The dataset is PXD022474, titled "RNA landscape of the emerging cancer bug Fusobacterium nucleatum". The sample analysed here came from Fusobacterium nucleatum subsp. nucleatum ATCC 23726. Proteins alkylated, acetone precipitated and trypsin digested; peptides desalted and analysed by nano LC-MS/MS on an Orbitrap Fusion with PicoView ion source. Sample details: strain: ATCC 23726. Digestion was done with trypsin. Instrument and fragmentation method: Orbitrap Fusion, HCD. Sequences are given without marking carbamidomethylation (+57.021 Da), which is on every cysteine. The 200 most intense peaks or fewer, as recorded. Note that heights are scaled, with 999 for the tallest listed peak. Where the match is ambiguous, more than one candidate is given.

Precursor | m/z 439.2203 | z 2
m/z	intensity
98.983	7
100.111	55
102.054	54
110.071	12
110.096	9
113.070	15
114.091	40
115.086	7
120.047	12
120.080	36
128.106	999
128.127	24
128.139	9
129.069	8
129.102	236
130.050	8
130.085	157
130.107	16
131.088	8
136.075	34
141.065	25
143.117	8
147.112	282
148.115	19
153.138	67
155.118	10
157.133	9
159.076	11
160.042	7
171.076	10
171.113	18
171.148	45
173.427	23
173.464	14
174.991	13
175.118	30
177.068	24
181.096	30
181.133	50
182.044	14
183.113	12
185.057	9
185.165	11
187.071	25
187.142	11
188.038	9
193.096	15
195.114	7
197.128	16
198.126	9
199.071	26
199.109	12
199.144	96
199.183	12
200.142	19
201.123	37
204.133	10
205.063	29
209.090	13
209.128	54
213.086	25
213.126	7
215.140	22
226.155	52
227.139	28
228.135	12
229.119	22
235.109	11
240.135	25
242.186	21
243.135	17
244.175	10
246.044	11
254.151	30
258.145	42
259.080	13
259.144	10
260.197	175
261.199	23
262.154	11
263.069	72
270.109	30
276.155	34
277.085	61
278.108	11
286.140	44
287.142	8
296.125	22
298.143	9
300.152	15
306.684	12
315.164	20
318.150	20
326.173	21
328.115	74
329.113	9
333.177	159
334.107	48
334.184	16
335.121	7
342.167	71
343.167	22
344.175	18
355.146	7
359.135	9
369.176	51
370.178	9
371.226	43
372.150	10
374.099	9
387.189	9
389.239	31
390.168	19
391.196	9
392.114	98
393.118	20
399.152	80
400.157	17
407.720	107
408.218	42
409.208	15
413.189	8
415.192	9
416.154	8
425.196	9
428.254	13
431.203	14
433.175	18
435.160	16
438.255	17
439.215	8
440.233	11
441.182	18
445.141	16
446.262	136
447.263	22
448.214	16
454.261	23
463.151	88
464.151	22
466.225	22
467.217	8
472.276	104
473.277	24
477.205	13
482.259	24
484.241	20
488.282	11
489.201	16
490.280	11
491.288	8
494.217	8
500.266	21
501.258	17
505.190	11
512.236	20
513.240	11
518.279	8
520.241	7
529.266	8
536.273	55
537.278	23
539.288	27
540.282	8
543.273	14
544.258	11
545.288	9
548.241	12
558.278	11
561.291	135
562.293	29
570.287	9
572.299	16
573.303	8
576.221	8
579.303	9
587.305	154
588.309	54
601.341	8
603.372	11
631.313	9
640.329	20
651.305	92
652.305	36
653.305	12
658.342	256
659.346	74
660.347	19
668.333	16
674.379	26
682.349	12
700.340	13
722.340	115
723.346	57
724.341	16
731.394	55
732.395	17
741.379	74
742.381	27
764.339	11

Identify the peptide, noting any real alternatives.
(+42.01)-IADM(+15.99)EIK (0.90)

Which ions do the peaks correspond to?
102.05 [imm E], 128.11 [a1], 129.10 [y1-18], 130.09 [y1-17], 130.11 [y1-18 13C], 131.09 [y1-17 13C], 147.11 [y1], 148.12 [y1 13C], 199.14 [a2], 209.13 [b2-18], 227.14 [b2], 242.19 [y2-18], 260.20 [y2], 261.20 [y2 13C], 334.11 [ADM(+15.99) internal], 342.17 [b3], 343.17 [b3 13C], 371.23 [y3-18], 374.10 [DM(+15.99)E-18 internal], 389.24 [y3], 390.17 [M(+15.99)EI internal], 392.11 [DM(+15.99)E internal], 393.12 [DM(+15.99)E internal 13C], 463.15 [ADM(+15.99)E internal], 464.15 [ADM(+15.99)E internal 13C], 472.28 [y4-64], 473.28 [y4-64 13C], 489.20 [b4], 536.27 [y4], 537.28 [y4 13C], 587.31 [y5-64], 588.31 [y5-64 13C], 651.31 [y5], 652.31 [y5 13C], 653.31 [y5 13C2], 658.34 [y6-64], 659.35 [y6-64 13C], 660.35 [y6-64 13C2], 722.34 [y6], 723.35 [y6 13C]

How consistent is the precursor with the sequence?
m/z (calc) = 439.2204; error = -0.3 ppm.

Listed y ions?
y1, y2, y3, y4, y5 and y6.

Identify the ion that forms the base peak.
m/z 128.106 corresponds to a1, i.e. the first residue (I), charge 1+, minus CO.

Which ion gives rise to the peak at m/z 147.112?
The peak at m/z 147.112 comes from y1, that is, the last residue (K), charge 1+.